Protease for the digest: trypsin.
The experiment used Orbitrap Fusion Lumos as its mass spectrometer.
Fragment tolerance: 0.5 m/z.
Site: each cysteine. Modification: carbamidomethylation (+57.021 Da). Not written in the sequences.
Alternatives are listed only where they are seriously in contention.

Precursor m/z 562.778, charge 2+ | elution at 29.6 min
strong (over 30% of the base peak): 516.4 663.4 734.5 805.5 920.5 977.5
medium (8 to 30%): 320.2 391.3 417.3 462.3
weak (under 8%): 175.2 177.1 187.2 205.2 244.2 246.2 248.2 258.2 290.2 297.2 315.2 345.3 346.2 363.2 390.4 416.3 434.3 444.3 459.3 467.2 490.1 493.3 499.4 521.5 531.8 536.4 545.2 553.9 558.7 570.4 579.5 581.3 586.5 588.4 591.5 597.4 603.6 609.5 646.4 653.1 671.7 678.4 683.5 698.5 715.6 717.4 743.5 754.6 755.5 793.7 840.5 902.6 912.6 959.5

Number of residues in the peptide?
Residue count: 11.

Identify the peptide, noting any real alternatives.
FGDAAFGNVAR
Probability: 0.99

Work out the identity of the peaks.
y1 175.2 | a2 177.1 | b2-H2O 187.2 | b2 205.2 | y2 246.2 | b3 320.2 | y3 345.3 | a4 363.2 | b4 391.3 | a5 434.3 | b5-H2O 444.3 | y4 459.3 | b5 462.3 | y5-NH3 499.4 | y5 516.4 | precursor-H2O++ 553.9 | a6 581.3 | y6-NH3 646.4 | y6 663.4 | y7-NH3 717.4 | y7 734.5 | y8 805.5 | y9 920.5 | y10-H2O 959.5 | y10 977.5